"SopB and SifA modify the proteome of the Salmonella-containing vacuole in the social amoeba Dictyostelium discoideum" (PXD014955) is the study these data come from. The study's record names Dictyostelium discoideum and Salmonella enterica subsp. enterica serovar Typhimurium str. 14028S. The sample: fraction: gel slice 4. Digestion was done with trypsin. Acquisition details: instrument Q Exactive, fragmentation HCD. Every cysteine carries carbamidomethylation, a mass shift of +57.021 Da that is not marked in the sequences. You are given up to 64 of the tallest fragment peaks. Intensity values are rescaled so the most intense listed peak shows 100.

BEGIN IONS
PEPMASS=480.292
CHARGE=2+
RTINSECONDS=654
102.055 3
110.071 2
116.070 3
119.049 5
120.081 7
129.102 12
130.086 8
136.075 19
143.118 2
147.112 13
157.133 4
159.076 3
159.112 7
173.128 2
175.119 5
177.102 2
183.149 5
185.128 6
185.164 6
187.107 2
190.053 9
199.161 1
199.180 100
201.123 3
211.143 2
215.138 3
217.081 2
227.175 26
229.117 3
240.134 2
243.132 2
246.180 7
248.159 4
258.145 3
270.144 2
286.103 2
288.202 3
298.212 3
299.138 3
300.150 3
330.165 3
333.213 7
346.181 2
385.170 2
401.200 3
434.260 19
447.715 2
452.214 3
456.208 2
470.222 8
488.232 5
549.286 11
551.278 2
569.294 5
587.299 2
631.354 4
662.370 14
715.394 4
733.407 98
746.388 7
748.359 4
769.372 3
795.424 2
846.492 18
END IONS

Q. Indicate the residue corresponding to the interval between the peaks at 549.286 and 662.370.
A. Measured gap 113.084 versus residue mass 113.084: a match to leucine or isoleucine (L/I).

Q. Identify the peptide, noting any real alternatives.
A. IIALDTSVK - 99%

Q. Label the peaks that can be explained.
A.
y1-H2O: 129.102
y1-NH3: 130.086
y1: 147.112
int. IA-CO: 157.133
int. SV-CO: 159.112
int. IA: 185.128
int. SV: 187.107
a2: 199.180
int. LD-CO: 201.123
int. DT: 217.081
b2: 227.175
int. LD: 229.117
y2: 246.180
b3: 298.212
int. LDT: 330.165
y3: 333.213
int. ALDT: 401.200
y4: 434.260
y5: 549.286
y6: 662.370
y7-H2O: 715.394
y7: 733.407
y8: 846.492

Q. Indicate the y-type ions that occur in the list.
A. y1, y2, y3, y4, y5, y6, y7 and y8.

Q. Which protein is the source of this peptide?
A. Elongation factor G, mitochondrial (gfm1, Q55E94, Dictyostelium discoideum), residues 322 to 330.

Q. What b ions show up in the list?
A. b2 and b3.

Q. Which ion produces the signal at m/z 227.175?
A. The ion b2 gives the peak at m/z 227.175; it corresponds to the first 2 residues (II), charge 1+.